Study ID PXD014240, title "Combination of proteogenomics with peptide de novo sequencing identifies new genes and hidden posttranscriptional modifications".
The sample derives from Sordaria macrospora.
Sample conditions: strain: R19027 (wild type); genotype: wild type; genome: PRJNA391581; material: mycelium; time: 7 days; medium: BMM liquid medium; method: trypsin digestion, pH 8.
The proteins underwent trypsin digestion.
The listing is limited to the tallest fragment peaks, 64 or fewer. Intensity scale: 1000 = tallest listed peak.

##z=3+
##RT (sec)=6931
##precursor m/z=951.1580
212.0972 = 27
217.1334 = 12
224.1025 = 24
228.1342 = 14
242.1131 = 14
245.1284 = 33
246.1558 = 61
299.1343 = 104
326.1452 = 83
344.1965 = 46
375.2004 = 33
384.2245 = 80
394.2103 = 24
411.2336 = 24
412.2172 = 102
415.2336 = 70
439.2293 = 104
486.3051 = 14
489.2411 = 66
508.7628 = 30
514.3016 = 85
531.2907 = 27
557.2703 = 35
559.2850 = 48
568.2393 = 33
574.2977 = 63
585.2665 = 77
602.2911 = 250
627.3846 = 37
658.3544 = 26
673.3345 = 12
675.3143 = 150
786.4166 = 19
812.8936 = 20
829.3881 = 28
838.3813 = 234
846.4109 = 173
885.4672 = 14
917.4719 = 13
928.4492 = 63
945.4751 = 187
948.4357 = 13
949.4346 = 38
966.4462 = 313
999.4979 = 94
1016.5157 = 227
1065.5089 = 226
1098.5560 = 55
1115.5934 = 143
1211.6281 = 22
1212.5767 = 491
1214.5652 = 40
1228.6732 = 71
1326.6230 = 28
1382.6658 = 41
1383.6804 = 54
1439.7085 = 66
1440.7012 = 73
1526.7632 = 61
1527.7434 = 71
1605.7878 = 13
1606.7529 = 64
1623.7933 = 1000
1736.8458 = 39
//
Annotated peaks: 246.1558 y2 +AR; 375.2004 y3 +E; 489.2411 y4 +N; 245.1284 y4++; 675.3143 y5 +W; 838.3813 y6 +Y; 966.4462 y7 +Q; 1065.5089 y8 +V; 1212.5767 y9 +F; 1382.6658 y11 +GI; 1439.7085 y12 +G; 1623.7933 y14 +PS; 1736.8458 y15 +L; 326.1452 b3 +PNN; 439.2293 b4 +L; 602.2911 b5 +Y; 846.4109 b7 +PF; 945.4751 b8 +V; 1016.5157 b9 +A; 1115.5934 b10 +V; 1228.6732 b11 +L; 948.4357 y7-H2O; 1605.7878 y14-H2O; 1606.7529 y14-NH3; 585.2665 b5-NH3; 829.3881 b7-NH3; 928.4492 b8-NH3; 999.4979 b9-NH3; 1098.5560 b10-NH3; 1211.6281 b11-NH3; 411.2336 a4; 574.2977 a5; 224.1025 int PSG-H2O; 228.1342 int NL; 242.1131 int PSG; 299.1343 int PSGG; 344.1965 int PFV; 412.2172 int PSGGI; 415.2336 int PFVA; 514.3016 int PFVAV; 559.2850 int PSGGIF; 627.3846 int PFVAVL; 1383.6804 y11 isotope; 1440.7012 y12 isotope
Shortlist:
* PNNLYPFVAVLPSGGIFVQYWNEAR: 99%
Mods: none | Bonds covered: 18 of 24 | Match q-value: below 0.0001 | Taxon: Sordaria macrospora | Precursor neutral mass: 2850.452 Da | Cleavage: one end was not made by the enzyme | Order not shown by the fragments: P1-N3, P6-F7, P12-S13, G15-I16, A24-R25